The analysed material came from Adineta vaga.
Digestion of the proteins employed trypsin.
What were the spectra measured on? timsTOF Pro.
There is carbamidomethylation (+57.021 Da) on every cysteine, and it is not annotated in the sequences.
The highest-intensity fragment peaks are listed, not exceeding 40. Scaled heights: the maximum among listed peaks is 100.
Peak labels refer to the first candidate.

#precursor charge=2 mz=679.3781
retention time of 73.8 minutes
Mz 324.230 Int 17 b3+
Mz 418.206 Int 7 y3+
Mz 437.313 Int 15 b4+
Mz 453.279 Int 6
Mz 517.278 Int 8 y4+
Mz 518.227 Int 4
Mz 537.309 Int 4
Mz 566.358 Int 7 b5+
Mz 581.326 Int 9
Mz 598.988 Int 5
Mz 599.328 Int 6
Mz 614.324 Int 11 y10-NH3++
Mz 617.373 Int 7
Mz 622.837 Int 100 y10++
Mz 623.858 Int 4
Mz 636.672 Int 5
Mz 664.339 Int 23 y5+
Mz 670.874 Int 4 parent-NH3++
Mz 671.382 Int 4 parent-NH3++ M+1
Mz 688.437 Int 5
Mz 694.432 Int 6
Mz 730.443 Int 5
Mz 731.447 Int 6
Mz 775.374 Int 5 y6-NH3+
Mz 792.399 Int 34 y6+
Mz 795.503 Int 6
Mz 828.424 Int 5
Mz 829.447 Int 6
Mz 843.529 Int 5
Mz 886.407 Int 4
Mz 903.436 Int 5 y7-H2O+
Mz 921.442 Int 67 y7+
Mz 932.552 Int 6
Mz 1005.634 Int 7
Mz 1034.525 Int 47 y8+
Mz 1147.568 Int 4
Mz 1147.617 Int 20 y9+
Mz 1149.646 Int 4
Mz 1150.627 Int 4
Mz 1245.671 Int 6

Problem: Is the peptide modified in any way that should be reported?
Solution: No, none to report.

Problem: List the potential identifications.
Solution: IPLIEQFVQDR
ID confidence: high, 99%

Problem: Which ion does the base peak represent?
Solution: The ion y10++ gives the peak at m/z 622.837; it corresponds to the last 10 residues (PLIEQFVQDR), charge 2+.

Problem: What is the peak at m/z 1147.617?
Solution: m/z 1147.617 corresponds to y9+, i.e. the last 9 residues (LIEQFVQDR), charge 1+.